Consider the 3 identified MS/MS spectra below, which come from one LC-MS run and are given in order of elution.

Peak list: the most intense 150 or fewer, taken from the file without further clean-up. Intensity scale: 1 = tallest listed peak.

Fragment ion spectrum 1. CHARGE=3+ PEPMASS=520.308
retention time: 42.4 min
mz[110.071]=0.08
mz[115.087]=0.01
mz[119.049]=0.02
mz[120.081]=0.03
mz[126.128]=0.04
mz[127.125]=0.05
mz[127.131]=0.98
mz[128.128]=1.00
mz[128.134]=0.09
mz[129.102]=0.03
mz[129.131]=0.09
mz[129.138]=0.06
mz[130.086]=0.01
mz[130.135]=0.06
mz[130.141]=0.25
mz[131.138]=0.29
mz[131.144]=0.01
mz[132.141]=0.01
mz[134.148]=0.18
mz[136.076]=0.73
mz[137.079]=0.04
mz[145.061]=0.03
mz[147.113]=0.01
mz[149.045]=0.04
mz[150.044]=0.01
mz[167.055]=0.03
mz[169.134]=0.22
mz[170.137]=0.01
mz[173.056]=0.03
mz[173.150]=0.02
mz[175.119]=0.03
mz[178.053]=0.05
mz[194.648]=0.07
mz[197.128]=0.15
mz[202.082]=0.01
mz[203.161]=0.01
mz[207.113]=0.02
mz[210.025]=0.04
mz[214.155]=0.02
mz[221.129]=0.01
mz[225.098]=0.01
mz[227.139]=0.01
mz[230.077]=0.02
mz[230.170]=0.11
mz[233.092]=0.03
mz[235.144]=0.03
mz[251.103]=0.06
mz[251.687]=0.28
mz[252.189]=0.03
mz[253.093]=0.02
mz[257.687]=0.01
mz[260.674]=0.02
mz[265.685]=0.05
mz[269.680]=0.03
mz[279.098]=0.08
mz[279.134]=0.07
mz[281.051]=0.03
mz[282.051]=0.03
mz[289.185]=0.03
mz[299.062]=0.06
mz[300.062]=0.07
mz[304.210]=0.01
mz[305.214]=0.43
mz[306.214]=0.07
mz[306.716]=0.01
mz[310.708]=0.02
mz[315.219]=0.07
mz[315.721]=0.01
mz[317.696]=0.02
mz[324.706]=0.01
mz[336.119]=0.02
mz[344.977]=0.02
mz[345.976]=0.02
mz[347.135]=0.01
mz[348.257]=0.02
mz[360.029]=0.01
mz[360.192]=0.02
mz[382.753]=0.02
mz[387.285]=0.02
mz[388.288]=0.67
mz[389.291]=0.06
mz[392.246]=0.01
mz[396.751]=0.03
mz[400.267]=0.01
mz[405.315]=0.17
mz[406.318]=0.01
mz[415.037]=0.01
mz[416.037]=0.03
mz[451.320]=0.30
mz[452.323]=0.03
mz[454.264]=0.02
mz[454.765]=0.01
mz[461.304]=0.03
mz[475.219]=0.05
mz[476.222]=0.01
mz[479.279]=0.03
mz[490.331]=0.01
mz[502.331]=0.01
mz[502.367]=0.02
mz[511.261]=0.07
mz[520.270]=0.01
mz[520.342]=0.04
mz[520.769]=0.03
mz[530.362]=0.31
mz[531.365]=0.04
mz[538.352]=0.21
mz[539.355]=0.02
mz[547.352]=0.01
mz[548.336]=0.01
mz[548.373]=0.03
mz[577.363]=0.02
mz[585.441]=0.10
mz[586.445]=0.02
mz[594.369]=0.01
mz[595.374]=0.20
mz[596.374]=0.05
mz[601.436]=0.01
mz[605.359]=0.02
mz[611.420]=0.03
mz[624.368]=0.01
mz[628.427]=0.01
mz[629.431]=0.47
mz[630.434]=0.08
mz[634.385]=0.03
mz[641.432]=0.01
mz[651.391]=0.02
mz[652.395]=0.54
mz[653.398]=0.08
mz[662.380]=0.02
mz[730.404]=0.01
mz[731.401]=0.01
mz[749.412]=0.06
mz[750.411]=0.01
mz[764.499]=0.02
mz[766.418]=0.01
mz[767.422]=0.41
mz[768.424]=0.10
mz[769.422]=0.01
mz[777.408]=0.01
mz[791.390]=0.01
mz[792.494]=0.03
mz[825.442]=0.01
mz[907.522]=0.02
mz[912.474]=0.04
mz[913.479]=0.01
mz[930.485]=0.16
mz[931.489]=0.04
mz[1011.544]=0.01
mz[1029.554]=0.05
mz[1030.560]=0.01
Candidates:
#1 K(tmtpro)PVYDGGSK(tmtpro) (prob. 0.95)
Calculated mass: 1557.9012 Da; Source protein: Titin (Ttn, A2ASS6)
Peak annotations: y1+ +K(tmtpro) = 451.320; y2+ +S = 538.352; y2++ = 269.680; y3+ +G = 595.374; y4+ +G = 652.395; y5+ +D = 767.422; y6+ +Y = 930.485; y7+ +V = 1029.554; b2+ +K(tmtpro)P = 530.362; b2++ = 265.685; b3+ +V = 629.431; b3++ = 315.219; b4+ +Y = 792.494; b4++ = 396.751; b5+ +D = 907.522; b5++ = 454.264; y2-H2O+ = 520.342; y2-H2O++ = 260.674; y3-H2O+ = 577.363; y3-H2O++ = 289.185; y4-H2O+ = 634.385; y4-H2O++ = 317.696; y5-H2O+ = 749.412; y6-H2O+ = 912.474; y7-H2O+ = 1011.544; b3-H2O+ = 611.420; a1+ = 405.315; a2+ = 502.367; a3+ = 601.436; a4+ = 764.499; internal GS = 145.061; internal PV-CO = 169.134; internal DG = 173.056; internal PV = 197.128; internal GGS = 202.082; internal DGG = 230.077; internal YD-CO = 251.103; internal YD = 279.098; internal YDG = 336.119; internal PVY = 360.192; internal PVYD = 475.219; Y immonium = 136.076; intact tag = 305.214; tag reporter = 126.128; tag reporter = 127.125; tag reporter = 127.131; tag reporter = 128.128; tag reporter = 128.134; tag reporter = 129.131; tag reporter = 129.138; tag reporter = 130.135; tag reporter = 130.141; tag reporter = 131.138; tag reporter = 131.144; tag reporter = 132.141; tag reporter = 134.148; Y immonium isotope = 137.079; internal PV-CO isotope = 170.137; b3++ isotope = 315.721; a1+ isotope = 406.318; y1+ isotope = 452.323; b5++ isotope = 454.765; internal PVYD isotope = 476.222; b2+ isotope = 531.365; y2+ isotope = 539.355; y3+ isotope = 596.374; b3+ isotope = 630.434; y4+ isotope = 653.398; y5-H2O+ isotope = 750.411; y5+ isotope = 768.424; y5+ 2nd isotope = 769.422; y6-H2O+ isotope = 913.479; y6+ isotope = 931.489; y7+ isotope = 1030.560

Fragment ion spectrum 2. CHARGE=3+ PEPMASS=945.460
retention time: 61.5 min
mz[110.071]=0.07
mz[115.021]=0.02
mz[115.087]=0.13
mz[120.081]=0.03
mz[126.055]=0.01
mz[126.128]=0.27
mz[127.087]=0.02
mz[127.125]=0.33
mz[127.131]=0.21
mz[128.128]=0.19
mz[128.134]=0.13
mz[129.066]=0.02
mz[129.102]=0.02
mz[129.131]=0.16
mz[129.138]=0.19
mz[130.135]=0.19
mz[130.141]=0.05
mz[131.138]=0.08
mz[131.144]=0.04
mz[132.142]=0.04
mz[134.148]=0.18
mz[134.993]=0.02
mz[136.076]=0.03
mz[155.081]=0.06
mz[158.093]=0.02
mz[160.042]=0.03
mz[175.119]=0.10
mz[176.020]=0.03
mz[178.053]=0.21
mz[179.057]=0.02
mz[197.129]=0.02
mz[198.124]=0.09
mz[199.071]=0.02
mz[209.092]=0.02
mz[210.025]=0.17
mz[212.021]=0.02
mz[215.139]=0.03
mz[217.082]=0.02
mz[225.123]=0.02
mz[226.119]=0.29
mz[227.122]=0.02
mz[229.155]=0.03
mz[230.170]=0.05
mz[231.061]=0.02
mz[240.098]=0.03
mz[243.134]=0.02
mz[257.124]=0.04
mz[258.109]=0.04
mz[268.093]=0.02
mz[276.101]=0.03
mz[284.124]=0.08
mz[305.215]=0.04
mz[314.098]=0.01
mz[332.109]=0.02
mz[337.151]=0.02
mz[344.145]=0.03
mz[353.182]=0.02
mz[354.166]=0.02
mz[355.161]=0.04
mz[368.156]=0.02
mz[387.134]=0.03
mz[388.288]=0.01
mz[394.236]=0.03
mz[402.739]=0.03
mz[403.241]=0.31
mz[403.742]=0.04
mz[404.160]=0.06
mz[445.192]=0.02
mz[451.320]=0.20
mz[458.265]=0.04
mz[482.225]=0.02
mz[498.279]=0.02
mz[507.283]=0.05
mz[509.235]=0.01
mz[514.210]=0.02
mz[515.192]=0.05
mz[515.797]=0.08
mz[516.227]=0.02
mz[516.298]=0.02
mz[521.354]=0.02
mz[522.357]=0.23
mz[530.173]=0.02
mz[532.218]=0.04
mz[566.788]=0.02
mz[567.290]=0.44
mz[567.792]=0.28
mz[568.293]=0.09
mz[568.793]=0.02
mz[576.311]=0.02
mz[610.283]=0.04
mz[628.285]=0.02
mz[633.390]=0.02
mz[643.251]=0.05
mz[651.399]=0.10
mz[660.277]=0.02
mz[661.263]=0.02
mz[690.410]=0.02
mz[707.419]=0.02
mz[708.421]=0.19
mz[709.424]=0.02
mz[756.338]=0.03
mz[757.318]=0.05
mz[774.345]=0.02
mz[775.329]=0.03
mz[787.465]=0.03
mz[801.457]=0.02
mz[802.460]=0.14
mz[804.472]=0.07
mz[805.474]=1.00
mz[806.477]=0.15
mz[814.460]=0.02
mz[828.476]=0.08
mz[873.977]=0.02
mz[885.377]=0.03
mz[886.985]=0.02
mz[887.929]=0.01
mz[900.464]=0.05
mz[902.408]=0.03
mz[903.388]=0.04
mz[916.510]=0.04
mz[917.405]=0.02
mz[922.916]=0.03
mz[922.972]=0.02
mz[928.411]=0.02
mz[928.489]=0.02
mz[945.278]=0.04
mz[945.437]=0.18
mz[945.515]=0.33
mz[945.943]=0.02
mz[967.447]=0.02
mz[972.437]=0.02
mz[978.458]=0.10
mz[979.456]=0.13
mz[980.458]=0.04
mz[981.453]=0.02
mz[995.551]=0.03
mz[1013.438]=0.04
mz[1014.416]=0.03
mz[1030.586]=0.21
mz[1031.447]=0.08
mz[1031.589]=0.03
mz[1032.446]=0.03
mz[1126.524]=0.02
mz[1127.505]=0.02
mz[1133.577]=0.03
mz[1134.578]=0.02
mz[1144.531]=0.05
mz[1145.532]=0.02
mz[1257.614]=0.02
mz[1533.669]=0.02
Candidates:
#1 ELEQQM(ox)QQILDDTSEPQPGEAK(tmtpro) (prob. 0.99)
Calculated mass: 2833.3612 Da; Source protein: Carnitine O-palmitoyltransferase 1, liver isoform (Cpt1a, P97742)
Peak annotations: y1+ +K(tmtpro) = 451.320; y2+ +A = 522.357; y3+ +E = 651.399; y4+ +G = 708.421; y5+ +P = 805.474; y5++ = 403.241; y7+ +PQ = 1030.586; y7++ = 515.797; b2+ +EL = 243.134; b6+ = 775.329; b7+ +Q = 903.388; b8+ +Q = 1031.447; b9+ +I = 1144.531; b10+ +L = 1257.614; y3-H2O+ = 633.390; y4-H2O+ = 690.410; y5-H2O+ = 787.465; y5-H2O++ = 394.236; y6-NH3+ = 916.510; y6-H2O++ = 458.265; y7-NH3++ = 507.283; b2-H2O+ = 225.123; b3-H2O+ = 354.166; b4-H2O+ = 482.225; b5-H2O+ = 610.283; b6-H2O+ = 757.318; b7-H2O+ = 885.377; b8-CH4SO+ = 967.447; b8-H2O+ = 1013.438; b8-NH3+ = 1014.416; b9-H2O+ = 1126.524; b9-NH3+ = 1127.505; a2+ = 215.139; internal PG-CO = 127.087; internal PG = 155.081; internal PQ-CO = 198.124; internal DT-H2O = 199.071; internal DT = 217.082; internal PQ = 226.119; internal DD = 231.061; internal EQ-H2O = 240.098; internal QQ = 257.124; internal EQ = 258.109; internal QM(ox) = 276.101; internal PGE = 284.124; internal DDT-H2O = 314.098; internal DDT = 332.109; internal EPQ-H2O = 337.151; internal LDD = 344.145; internal EPQ = 355.161; internal QQM(ox) = 404.160; internal LDDT = 445.192; internal PQPGE = 509.235; internal QQM(ox)Q = 532.218; intact tag = 305.215; tag reporter = 126.128; tag reporter = 127.125; tag reporter = 127.131; tag reporter = 128.128; tag reporter = 128.134; tag reporter = 129.131; tag reporter = 129.138; tag reporter = 130.135; tag reporter = 130.141; tag reporter = 131.138; tag reporter = 131.144; tag reporter = 132.142; tag reporter = 134.148; internal PQ isotope = 227.122; y5++ isotope = 403.742; y7++ isotope = 516.298; y4+ isotope = 709.424; y5+ isotope = 806.477; y7+ isotope = 1031.589; b8+ isotope = 1032.446; b9+ isotope = 1145.532

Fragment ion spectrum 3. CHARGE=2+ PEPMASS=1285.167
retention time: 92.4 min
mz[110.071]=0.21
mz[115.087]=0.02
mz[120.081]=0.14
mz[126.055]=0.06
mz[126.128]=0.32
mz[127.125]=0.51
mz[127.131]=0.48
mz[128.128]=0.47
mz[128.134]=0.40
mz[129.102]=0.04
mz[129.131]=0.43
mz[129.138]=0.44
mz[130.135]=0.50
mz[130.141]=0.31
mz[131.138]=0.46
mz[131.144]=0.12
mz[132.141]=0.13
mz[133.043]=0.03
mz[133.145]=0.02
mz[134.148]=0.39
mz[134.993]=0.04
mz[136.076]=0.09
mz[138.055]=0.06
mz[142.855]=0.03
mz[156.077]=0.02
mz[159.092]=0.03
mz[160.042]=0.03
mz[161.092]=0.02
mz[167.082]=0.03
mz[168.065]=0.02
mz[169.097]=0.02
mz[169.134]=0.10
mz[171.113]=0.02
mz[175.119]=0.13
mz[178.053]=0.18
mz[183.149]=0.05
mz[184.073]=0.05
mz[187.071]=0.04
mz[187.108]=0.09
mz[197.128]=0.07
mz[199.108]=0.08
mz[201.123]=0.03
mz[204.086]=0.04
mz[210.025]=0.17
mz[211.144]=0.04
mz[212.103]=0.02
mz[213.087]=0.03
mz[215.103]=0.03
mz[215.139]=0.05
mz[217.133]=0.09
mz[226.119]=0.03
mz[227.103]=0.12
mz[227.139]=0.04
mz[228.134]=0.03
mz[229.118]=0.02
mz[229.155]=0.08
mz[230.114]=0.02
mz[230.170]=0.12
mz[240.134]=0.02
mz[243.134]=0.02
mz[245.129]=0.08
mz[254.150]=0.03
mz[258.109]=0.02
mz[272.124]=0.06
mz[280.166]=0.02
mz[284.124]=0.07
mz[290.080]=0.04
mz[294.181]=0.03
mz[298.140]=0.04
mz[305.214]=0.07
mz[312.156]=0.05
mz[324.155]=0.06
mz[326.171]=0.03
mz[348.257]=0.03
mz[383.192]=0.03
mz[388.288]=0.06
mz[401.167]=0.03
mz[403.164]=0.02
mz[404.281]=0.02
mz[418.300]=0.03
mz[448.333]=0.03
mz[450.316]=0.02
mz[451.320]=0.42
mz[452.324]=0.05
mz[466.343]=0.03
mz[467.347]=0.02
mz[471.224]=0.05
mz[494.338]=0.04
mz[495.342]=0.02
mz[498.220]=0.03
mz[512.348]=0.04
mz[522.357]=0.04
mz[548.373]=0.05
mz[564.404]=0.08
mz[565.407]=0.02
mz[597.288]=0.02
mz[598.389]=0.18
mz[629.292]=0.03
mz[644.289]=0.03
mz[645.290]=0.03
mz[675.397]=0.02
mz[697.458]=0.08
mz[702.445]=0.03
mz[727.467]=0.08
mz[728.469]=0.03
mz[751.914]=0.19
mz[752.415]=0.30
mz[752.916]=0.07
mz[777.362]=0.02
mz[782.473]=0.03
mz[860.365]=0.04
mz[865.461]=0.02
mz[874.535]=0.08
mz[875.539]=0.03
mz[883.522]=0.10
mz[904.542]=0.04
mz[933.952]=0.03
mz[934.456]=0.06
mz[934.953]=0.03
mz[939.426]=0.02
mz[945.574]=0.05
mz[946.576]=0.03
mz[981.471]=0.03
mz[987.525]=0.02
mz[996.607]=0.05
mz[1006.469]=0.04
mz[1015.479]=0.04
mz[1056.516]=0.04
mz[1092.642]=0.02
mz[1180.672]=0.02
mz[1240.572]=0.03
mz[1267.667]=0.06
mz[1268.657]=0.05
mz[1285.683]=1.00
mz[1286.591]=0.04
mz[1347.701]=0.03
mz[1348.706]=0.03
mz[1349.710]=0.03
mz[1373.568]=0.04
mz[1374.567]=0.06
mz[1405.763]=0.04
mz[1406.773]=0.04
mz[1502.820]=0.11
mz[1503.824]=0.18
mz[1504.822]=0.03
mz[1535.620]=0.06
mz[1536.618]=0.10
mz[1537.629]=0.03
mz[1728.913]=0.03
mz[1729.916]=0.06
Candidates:
#1 DVGEPVPFPEPPESFAFYIK(tmtpro) (prob. 0.99)
Calculated mass: 2568.3113 Da; Source protein: Leucine-rich PPR motif-containing protein, mitochondrial (Lrpprc, Q6PB66)
Peak annotations: y1+ +K(tmtpro) = 451.320; y2+ +I = 564.404; y3+ +Y = 727.467; y4+ +F = 874.535; y5+ +A = 945.574; y6+ +F = 1092.642; y9+ +PES = 1405.763; y10+ +P = 1502.820; y10++ = 751.914; y12+ +PE = 1728.913; b2+ +DV = 215.103; b3+ +G = 272.124; b4+ +E = 401.167; b5+ +P = 498.220; b6+ +V = 597.288; a2+ = 187.108; internal GEP = 284.124; internal PVP = 294.181; internal PEP = 324.155; internal EPV = 326.171; internal VGEP = 383.192; internal PFPE = 471.224; internal PPESFA = 629.292; F immonium = 120.081; Y immonium = 136.076; intact tag = 305.214; tag reporter = 126.128; tag reporter = 127.125; tag reporter = 127.131; tag reporter = 128.128; tag reporter = 128.134; tag reporter = 129.131; tag reporter = 129.138; tag reporter = 130.135; tag reporter = 130.141; tag reporter = 131.138; tag reporter = 131.144; tag reporter = 132.141; tag reporter = 133.145; tag reporter = 134.148; y1+ isotope = 452.324; y2+ isotope = 565.407; y3+ isotope = 728.469; y10++ isotope = 752.415; y10++ 2nd isotope = 752.916; y4+ isotope = 875.539; y5+ isotope = 946.576; y9+ isotope = 1406.773; y10+ isotope = 1503.824; y10+ 2nd isotope = 1504.822

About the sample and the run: The study covers Acyrthosiphon pisum and Mus musculus. The study introduces SDC-ACE, an enrichment method for S-palmitoylated peptides based on their co-precipitation with sodium deoxycholate under acidic conditions. It is applied to mouse brain, to six mouse tissues compared by TMTpro labelling, and to brains of diabetic db/db mice versus wild type. Carbonate membrane enrichment, NEM blocking of free cysteines, Lys-C/trypsin digestion, TMTpro labelling, SDC acid precipitation, DTT de-palmitoylation and iodoacetamide alkylation, high-pH RP fractionation into 20 fractions; nanoLC C18, Orbitrap Exploris 480, HCD. The sample: material: tissue membrane protein fraction (pooled TMT mix of six tissues); tmt channels: kidney, heart, brain, liver, brown adipose tissue, white adipose tissue (2 replicates each), tissue mixture; extract: SDC-ACE enriched de-palmitoylated peptides; method: TMTpro labelling, high pH RP fractionation, Orbitrap Exploris 480, HCD; fraction: high pH fraction 04. Digestion protease: trypsin. Fragmentation was done with HCD.